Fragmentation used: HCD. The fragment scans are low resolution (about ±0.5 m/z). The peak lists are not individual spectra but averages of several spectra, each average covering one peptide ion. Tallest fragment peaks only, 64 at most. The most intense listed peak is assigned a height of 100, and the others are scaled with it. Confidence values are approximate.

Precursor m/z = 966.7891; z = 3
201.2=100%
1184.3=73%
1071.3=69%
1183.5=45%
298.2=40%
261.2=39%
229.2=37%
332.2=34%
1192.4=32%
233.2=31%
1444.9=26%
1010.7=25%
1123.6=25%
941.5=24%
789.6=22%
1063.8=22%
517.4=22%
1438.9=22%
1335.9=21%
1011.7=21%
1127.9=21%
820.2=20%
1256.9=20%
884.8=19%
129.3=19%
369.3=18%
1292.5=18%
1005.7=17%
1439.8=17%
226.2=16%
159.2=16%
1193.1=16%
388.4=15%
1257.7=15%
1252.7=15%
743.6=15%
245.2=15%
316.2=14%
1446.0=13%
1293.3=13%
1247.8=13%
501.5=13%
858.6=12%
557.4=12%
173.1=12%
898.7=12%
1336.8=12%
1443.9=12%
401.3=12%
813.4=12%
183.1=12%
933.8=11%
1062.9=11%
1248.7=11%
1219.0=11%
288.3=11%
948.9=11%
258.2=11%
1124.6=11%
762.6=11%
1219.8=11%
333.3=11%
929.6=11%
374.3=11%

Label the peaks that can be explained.
mz,ion
388.4,y3 +QLK
517.4,y4 +E
743.6,y6 +LI
858.6,y7 +D
1123.6,y9 +HQ
1252.7,y10 +E
1438.9,y11 +W
820.2,y13++ +SL
884.8,y14++ +E
1005.7,y16++ +EL
1062.9,y17++ +D
1127.9,y18++ +E
1192.4,y19++ +E
1256.9,y20++ +E
1292.5,y21++ +A
1335.9,y22++ +S
229.2,b2 +DL
316.2,b3 +S
298.2,b3-H2O
369.3,b4-H2O
201.2,a2
288.3,a3
159.2,imm(W)
1124.6,y9 isotope
1439.8,y11 isotope

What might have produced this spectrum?
DLSAEEEDELESLWEHQDLIEQLK
Estimated confidence: confident, 99%

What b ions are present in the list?
b2 and b3.

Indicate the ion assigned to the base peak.
m/z 201.2 is labelled a2, which refers to the first 2 residues (DL), charge 1+, minus CO.